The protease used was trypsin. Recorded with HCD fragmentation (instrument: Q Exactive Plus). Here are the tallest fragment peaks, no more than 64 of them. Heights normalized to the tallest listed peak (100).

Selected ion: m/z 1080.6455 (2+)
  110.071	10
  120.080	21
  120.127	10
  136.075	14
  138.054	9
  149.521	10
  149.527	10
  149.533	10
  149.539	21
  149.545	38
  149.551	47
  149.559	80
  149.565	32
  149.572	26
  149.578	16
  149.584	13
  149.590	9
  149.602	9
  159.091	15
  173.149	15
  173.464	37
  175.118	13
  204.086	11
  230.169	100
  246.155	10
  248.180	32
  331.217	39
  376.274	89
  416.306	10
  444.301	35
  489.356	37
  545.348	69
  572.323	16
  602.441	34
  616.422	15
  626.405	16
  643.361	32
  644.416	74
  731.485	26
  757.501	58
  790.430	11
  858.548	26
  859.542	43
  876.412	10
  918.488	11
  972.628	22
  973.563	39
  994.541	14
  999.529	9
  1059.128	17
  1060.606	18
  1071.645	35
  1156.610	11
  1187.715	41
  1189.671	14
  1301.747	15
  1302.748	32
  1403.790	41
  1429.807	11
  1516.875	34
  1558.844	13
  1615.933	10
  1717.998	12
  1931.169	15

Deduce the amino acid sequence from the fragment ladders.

For precursor m/z 1080.6455 and charge 2+: neutral mass 2159.276 Da.

Start at 19.018 (water plus a proton) and follow the y series from the C-terminus:
y1 376.274: +357.256 = K(+229.16)
y2 489.356: +113.082 = L/I
y3 602.441: +113.085 = L/I
y4 731.485: +129.044 = E
y5 859.542: +128.057 = Q
y6 972.628: +113.086 = L/I
y8 1187.715: +215.087 = a gap that may be N + T, or Q + S (this step gives no order)
y9 1302.748: +115.033 = D
y10 1403.790: +101.042 = T
y11 1516.875: +113.085 = L/I
y12 1615.933: +99.058 = V
Interval from the last y ion to the full peptide (MH+): 544.35 = a stretch that the mass alone does not identify

The b ions, taken from the N-terminus, build up from a proton (1.007):
b1 331.217: +330.210 = T with the terminal +229.16
b2 444.301: +113.084 = L/I
b3 545.348: +101.047 = T
b4 644.416: +99.068 = V
b5 757.501: +113.085 = L/I
b6 858.548: +101.047 = T
b8 1060.606: +202.058 = a gap that may be A + M, or D + S (this step gives no order)
b10 1301.747: +241.141 = a gap that may be L/I + Q (this step gives no order)
b11 1429.807: +128.060 = Q
b12 1558.844: +129.037 = E
What remains between the final b ion and the whole peptide (MH+, less water)? 583.43 = a stretch that the mass alone does not identify

Joining the ladders at b 1060.606 and y 1187.715: 87.03 = S
Joining the ladders at b 1060.606 and y 972.628: 128.06 = Q

The peptide comes out as (tmt)-TLTVLTDSQIQELLK(tmt), calculated mass 2159.282 Da. Telling L from I takes more than these masses.

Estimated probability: 0.99
Matched peaks:
  376.27 y1
  489.36 y2
  602.44 y3
  731.49 y4
  859.54 y5
  972.63 y6
  1187.72 y8
  1302.75 y9
  1403.79 y10
  1516.88 y11
  1615.93 y12
  331.22 b1
  444.30 b2
  545.35 b3
  644.42 b4
  757.50 b5
  858.55 b6
  1060.61 b8
  1301.75 b10
  1429.81 b11
  1558.84 b12
  643.36 y9-NH3^2
  626.41 b4-H2O
  416.31 a2
  616.42 a4
  1071.65 prec-H2O^2
  230.17 cleaved tag